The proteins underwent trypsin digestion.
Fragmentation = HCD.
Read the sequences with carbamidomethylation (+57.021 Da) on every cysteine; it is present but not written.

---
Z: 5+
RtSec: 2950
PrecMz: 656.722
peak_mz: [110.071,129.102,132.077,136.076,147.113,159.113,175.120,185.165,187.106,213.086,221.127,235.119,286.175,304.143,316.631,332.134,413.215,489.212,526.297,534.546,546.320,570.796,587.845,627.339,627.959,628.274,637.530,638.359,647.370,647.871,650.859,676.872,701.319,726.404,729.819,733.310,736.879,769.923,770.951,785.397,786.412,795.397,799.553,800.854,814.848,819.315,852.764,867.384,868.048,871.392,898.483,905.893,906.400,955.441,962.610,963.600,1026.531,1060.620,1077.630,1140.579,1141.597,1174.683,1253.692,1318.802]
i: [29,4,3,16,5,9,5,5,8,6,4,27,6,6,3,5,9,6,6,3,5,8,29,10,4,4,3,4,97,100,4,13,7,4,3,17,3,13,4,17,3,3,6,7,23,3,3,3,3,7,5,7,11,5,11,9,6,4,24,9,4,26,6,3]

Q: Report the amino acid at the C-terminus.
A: Lysine (K)

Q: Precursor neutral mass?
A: The calculation (m/z − 1.00728) × 5 returns 3278.574 Da.

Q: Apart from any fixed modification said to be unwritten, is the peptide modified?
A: The answer is yes: carbamylation on the N-terminus.

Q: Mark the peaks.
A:
mz,ion
147.113,y1 +K
413.215,y3 +HE
526.297,y4 +L
785.397,y6 +CV
898.483,y7 +L
1026.531,y8 +Q
1140.579,y9 +N
570.796,y9^2+
627.339,y10^2+ +L
676.872,y11^2+ +V
726.404,y12^2+ +V
769.923,y13^2+ +S
733.310,b12^2+
489.212,b12^3+
814.848,b13^2+ +Y
871.392,b14^2+ +L
129.102,y1-H2O
905.893,b15-H2O^2+
906.400,b15-NH3^2+
955.441,b16-H2O^2+
286.175,int(SVV)
110.071,H immonium
136.076,Y immonium

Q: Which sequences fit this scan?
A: [Carbamyl]-HPEAKRMPCAEDYLSVVLNQLCVLHEK
How sure: 90%

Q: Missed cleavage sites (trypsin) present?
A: 2 left uncut: after K5 and R6.